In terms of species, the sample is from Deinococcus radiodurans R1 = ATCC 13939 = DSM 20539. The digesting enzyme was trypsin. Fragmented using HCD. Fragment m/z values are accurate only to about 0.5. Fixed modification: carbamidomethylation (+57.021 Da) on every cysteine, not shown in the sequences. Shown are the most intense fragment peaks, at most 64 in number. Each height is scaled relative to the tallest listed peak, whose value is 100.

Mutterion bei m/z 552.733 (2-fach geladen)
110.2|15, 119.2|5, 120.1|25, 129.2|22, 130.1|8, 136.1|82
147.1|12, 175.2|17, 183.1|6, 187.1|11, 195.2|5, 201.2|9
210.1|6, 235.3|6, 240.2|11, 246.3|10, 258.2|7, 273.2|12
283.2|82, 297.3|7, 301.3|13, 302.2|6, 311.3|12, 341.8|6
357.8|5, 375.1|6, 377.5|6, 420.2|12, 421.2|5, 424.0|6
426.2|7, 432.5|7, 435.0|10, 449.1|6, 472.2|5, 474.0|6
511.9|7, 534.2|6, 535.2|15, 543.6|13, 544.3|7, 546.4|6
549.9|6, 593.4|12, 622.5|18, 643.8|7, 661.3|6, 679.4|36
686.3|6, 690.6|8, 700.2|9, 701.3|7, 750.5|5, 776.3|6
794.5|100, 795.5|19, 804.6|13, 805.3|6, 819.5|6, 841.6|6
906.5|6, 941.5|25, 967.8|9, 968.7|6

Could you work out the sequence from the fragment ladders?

Given a precursor m/z of 552.733 and a charge of 2+, the neutral mass equals 1103.451 Da.

y ions: C-terminus first, starting mass water plus a proton (19.018):
y1 175.2: +156.2 = R
y? 420.2: +245.0 = a mass that would fit M + N
y? 535.2: +115.0 = D
y? 622.5: +87.3 = S
y? 679.4: +56.9 = G
y? 794.5: +115.1 = D
y? 941.5: +147.0 = F
From: last y ion; to: whole peptide (MH+); difference: 163.0 = Y

From the N-terminus, the b series, with one proton (1.007) as its origin:
b2 311.3: +310.3 = a mass that would fit F + Y, or M(+15.99) + Y
b3 426.2: +114.9 = D

What the steps support is YFDGSD{245.0}R; they leave the rest open.

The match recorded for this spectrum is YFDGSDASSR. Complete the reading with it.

ASS weighs 245.101, for the gap of 245.0.
The peptide's calculated mass is 1103.452 Da.

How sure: near certain
Annotation: y8+ at 794.5, a2+ at 283.2, y7+ at 679.4, y9+ at 941.5, immonium F at 120.1, y8+ iso1 at 795.5, y6+ at 622.5, y1+ at 175.2, y5+ at 535.2, y4+ at 420.2, b2+ at 311.3, b3+ at 426.2, y7-H2O+ at 661.3, y8-H2O+ at 776.3